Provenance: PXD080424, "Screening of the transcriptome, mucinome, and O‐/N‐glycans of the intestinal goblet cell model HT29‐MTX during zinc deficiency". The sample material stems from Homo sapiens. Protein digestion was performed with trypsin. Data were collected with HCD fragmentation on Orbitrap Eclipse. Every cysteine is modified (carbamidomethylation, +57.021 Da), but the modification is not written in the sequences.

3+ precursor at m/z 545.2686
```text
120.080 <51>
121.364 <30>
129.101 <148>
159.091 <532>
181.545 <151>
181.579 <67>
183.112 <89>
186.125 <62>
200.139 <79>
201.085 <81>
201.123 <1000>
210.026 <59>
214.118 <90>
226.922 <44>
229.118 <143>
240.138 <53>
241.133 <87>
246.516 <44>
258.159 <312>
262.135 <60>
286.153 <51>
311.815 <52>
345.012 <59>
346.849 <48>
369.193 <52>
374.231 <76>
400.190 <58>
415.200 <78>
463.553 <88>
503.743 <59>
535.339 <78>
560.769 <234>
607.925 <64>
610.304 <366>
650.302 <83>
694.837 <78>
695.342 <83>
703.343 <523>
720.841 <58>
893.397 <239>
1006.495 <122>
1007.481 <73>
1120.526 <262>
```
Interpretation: DLWVNIDQMEKDK
Estimated probability: 99%
Theoretical neutral mass: 1632.7818 Da
Mass error: +1.4 ppm
Bonds covered: 6 of 12
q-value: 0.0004
Observed mass: 1632.784 Da
Assigned peaks:
262.135 y(2) +DK
893.397 y(7)
1006.495 y(8) +I
503.743 y(8)²⁺
1120.526 y(9) +N
560.769 y(9)²⁺
610.304 y(10)²⁺ +V
703.343 y(11)²⁺ +W
229.118 b(2) +DL
415.200 b(3) +W
129.101 y(1)-H2O
694.837 y(11)-NH3²⁺
201.123 a(2)
186.125 int. VN-CO
214.118 int. VN
258.159 int. WV-CO
286.153 int. WV
159.091 imm W
695.342 y(11)-NH3²⁺ M+1